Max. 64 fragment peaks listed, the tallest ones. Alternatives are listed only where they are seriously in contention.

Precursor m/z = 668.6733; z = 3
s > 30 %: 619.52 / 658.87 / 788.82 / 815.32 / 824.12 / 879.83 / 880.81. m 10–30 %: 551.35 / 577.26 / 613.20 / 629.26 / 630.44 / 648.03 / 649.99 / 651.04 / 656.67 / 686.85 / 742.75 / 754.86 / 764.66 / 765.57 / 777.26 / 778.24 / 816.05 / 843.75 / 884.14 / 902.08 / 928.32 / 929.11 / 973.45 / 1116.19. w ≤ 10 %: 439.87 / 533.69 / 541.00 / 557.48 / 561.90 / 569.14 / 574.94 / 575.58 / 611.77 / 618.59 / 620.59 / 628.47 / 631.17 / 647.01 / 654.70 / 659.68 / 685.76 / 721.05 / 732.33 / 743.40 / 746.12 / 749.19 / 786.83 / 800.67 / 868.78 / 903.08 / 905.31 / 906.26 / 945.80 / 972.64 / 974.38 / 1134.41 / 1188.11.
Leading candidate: DQLAIDKTM[+15.9949]IDLDGTPNK, probable
Modified residues: oxidation on M9; Chemical formula: C84H142N22O32S; Error: +5.0 ppm; Intensity explained: 16%; Bond coverage: 5 of 17; Source protein: Enolase (eno, A0A2T5IN80); Measured neutral mass: 2002.998 Da; Residues the ladder does not order: D1-Q2, L3-A4, D6-M9, I10-T15, P16-K18
What each peak is:
* 613.20 = y6-H2O
* 732.33 = y13++
* 788.82 = y14++
* 824.12 = b15++
* 880.81 = y16++
* 972.64 = y9

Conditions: Sample: Trichococcus patagoniensis. Recorded for this sample: strain: DSM 18806T; material: cells; treatment: growth at 0 °C; extract: French press lysate, in-gel tryptic digest; fraction: gel slice c. Proteins were cut into peptides with trypsin. MS/MS on LTQ Orbitrap, fragmentation by CID. Expect fragment mass errors of up to 0.5 m/z.